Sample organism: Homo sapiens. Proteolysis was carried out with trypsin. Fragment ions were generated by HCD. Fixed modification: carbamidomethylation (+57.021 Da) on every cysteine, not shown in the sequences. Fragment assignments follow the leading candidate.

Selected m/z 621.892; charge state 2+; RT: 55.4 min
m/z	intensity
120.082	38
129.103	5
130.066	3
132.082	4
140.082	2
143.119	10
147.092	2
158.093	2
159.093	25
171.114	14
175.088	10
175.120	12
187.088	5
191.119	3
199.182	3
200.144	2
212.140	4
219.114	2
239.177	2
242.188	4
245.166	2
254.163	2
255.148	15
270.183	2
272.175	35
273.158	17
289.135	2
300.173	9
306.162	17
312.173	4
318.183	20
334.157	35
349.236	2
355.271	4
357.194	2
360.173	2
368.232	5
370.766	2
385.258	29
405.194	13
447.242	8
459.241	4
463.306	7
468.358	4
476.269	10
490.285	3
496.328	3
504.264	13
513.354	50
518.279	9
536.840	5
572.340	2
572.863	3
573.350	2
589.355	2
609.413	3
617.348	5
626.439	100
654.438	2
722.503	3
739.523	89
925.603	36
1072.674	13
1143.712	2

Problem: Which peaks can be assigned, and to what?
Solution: 120.082 is imm F, 143.119 is a2, 158.093 is y1-17, 159.093 is imm W, 171.114 is b2, 175.120 is y1, 191.119 is int(AF-28), 219.114 is int(AF), 242.188 is int(IK), 254.163 is y2-18, 255.148 is y2-17, 272.175 is y2, 300.173 is b3-18, 306.162 is int(FW-28), 318.183 is b3, 334.157 is int(FW), 355.271 is int(IIK), 368.232 is y3-17, 385.258 is y3, 405.194 is int(AFW), 447.242 is int(FWI), 463.306 is y7^2+, 468.358 is int(IIKL), 476.269 is a4, 496.328 is y4-17, 504.264 is b4, 513.354 is y4, 518.279 is int(AFWI), 536.840 is y8^2+, 589.355 is a5, 609.413 is y5-17, 617.348 is b5, 626.439 is y5, 722.503 is y6-17, 739.523 is y6, 925.603 is y7, 1072.674 is y8, 1143.712 is y9

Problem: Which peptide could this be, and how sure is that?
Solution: VAFWIIKLPR (99%)

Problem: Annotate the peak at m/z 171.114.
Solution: The ion at m/z 171.114 is b2, corresponding to the first 2 residues (VA), charge 1+.